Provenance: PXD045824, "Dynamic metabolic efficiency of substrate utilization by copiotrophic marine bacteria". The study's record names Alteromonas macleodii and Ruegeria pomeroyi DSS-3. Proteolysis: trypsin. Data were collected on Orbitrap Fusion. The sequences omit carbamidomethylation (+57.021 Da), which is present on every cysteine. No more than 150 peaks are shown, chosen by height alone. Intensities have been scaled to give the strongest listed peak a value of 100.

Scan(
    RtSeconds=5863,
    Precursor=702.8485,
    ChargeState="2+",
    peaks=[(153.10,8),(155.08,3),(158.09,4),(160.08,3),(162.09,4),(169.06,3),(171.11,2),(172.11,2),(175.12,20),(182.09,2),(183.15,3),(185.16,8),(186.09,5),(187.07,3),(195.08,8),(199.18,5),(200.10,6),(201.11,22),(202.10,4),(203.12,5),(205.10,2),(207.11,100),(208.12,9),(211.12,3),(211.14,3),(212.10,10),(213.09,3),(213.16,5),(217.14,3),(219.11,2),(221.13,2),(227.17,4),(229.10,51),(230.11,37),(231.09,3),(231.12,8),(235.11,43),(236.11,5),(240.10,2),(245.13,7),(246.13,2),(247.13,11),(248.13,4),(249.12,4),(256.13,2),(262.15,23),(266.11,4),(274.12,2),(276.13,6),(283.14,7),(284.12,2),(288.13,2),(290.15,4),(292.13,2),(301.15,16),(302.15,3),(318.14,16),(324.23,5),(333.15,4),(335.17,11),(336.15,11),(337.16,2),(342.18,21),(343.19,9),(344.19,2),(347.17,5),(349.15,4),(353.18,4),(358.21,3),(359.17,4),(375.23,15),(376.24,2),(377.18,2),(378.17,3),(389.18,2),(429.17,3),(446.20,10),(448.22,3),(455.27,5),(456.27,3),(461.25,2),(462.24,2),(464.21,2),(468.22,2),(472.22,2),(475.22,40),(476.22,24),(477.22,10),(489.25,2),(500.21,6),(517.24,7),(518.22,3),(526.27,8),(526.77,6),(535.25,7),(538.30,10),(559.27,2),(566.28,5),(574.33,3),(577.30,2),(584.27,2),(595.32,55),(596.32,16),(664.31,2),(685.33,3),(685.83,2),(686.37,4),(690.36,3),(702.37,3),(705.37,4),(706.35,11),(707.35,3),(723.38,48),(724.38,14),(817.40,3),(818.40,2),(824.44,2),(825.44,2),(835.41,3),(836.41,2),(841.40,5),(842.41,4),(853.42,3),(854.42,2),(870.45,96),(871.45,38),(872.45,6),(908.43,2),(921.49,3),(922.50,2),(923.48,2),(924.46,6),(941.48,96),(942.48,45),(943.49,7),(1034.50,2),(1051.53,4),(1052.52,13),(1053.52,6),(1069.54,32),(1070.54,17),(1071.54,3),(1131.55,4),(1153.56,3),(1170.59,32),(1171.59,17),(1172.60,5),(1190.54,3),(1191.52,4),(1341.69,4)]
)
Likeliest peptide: SFTQAFQGYISR (0.99)
Modified residues: none | Formula: C64H93N17O19 | Theoretical neutral mass: 1403.6834 Da | Error: -0.7 ppm | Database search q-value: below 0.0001 | From protein: Toluene tolerance family protein (SPO3726, Q5LM38) | Species: Ruegeria pomeroyi | Measured neutral mass: 1403.682 Da | Residues whose order the peaks leave open: S1-F2
Fragment matches: a2+ at 207.11 | y7+ at 870.45 | y8+ at 941.48 | y5+ at 595.32 | y6+ at 723.38 | y8+ isotope at 942.48 | b2+ at 235.11 | y7+ isotope at 871.45 | int TQ at 230.11 | y9+ at 1069.54 | y10+ at 1170.59 | y2+ at 262.15 | y1+ at 175.12 | y10+ isotope at 1171.59 | y9+ isotope at 1070.54 | int TQA at 301.15 | b3-H2O+ at 318.14 | y5+ isotope at 596.32 | y3+ at 375.23 | y6+ isotope at 724.38 | y9-NH3+ at 1052.52 | y6-NH3+ at 706.35 | b3+ at 336.15 | int TQ-H2O at 212.10 | y4+ at 538.30 | b4-H2O+ at 446.20 | a2+ isotope at 208.12 | y9-H2O++ at 526.27 | int TQ isotope at 231.12 | y8+ 2nd isotope at 943.49 | int TQA-H2O at 283.14 | b5-H2O+ at 517.24 | b5+ at 535.25 | y2-NH3+ at 245.13 | int FQ at 276.13 | y9-NH3+ isotope at 1053.52 | y8-NH3+ at 924.46 | y9-H2O++ isotope at 526.77 | y7+ 2nd isotope at 872.45 | int QA at 200.10 | int QG at 186.09 | int QAF at 347.17 | y10+ 2nd isotope at 1172.60 | b2+ isotope at 236.11 | y6-H2O+ at 705.37 | y1-NH3+ at 158.09 | int FQG at 333.15 | y9-H2O+ at 1051.53 | int QGY at 349.15 | int FT at 249.12 | int FTQ-H2O at 359.17 | b5-NH3+ at 518.22 | int FTQA at 448.22 | y6-NH3+ isotope at 707.35 | y7-NH3+ at 853.42 | int TQA isotope at 302.15 | y9+ 2nd isotope at 1071.54 | y10-NH3+ at 1153.56 | y3-NH3+ at 358.21 | y3+ isotope at 376.24 | y2-NH3+ isotope at 246.13 | int AF at 219.11 | b3+ isotope at 337.16 | y8-H2O+ at 923.48 | b4+ at 464.21 | b6-H2O+ at 664.31 | int QA-CO at 172.11 | int FTQ at 377.18 | y7-NH3+ isotope at 854.42 | y8-H2O++ at 462.24 | int FT-CO at 221.13